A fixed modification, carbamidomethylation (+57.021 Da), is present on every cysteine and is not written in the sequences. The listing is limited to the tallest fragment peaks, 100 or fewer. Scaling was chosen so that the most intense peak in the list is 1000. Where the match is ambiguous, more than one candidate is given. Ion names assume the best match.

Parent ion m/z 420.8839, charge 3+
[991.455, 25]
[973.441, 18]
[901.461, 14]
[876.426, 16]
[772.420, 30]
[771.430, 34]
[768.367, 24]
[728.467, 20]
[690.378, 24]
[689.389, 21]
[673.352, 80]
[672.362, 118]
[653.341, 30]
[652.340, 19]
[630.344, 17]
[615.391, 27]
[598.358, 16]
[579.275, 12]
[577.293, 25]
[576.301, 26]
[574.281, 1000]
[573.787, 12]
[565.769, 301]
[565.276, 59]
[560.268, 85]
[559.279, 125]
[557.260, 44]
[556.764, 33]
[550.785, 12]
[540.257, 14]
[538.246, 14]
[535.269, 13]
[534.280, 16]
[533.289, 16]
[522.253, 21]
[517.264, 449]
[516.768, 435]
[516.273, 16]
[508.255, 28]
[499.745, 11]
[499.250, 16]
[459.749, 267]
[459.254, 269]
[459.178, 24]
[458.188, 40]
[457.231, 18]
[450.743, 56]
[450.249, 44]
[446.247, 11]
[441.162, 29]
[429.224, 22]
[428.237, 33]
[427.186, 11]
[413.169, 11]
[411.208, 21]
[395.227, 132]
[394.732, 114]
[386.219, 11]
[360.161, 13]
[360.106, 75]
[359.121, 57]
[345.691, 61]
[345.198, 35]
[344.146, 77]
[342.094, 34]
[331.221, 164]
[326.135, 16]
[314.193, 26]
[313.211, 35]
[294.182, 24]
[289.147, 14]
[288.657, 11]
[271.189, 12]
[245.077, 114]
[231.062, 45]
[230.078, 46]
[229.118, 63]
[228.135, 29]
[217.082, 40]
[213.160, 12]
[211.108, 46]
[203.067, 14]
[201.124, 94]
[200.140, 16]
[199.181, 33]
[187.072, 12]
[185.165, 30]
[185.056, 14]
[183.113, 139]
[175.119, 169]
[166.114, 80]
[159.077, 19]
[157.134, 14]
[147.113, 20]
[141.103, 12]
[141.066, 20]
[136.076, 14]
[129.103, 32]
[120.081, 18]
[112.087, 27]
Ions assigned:
- 175.12: y1+
- 331.22: y2+
- 166.11: y2++
- 446.25: y3+
- 577.29: y4+
- 289.15: y4++
- 690.38: y5+
- 345.69: y5++
- 395.23: y6++
- 459.75: y7++
- 517.26: y8++
- 574.28: y9++
- 228.14: b2+
- 313.21: y2-H2O+
- 314.19: y2-NH3+
- 428.24: y3-H2O+
- 429.22: y3-NH3+
- 559.28: y4-H2O+
- 560.27: y4-NH3+
- 673.35: y5-NH3+
- 772.42: y6-NH3+
- 901.46: y7-NH3+
- 450.74: y7-H2O++
- 508.26: y8-H2O++
- 565.28: y9-H2O++
- 565.77: y9-NH3++
- 211.11: b2-NH3+
- 326.14: b3-NH3+
- 200.14: a2+
- 185.17: internal VI-CO
- 201.12: internal EV-CO
- 213.16: internal VI
- 217.08: internal DE-CO
- 229.12: internal EV
- 230.08: internal ND
- 245.08: internal DE
- 344.15: internal DEV
- 359.12: internal NDE
- 360.16: internal IMN[Deamidated]
- 457.23: internal DEVI
- 458.19: internal NDEV
- 112.09: imm. R-NH3
Call: LNDEVIMN[Deamidated]RR 0.95
Elemental formula: C51H89N17O18S | Calculated mass: 1259.6292 Da | Precursor mass error: +0.5 ppm | Share of listed intensity explained: 64% | Cleavages seen: 9 of 9 | Organism: Homo sapiens | Neutral mass: 1259.630 Da | Order not fixed by the main ion series: none

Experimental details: The biological material was derived from Homo sapiens. Proteins were cut into peptides with trypsin. The fragments were produced by HCD.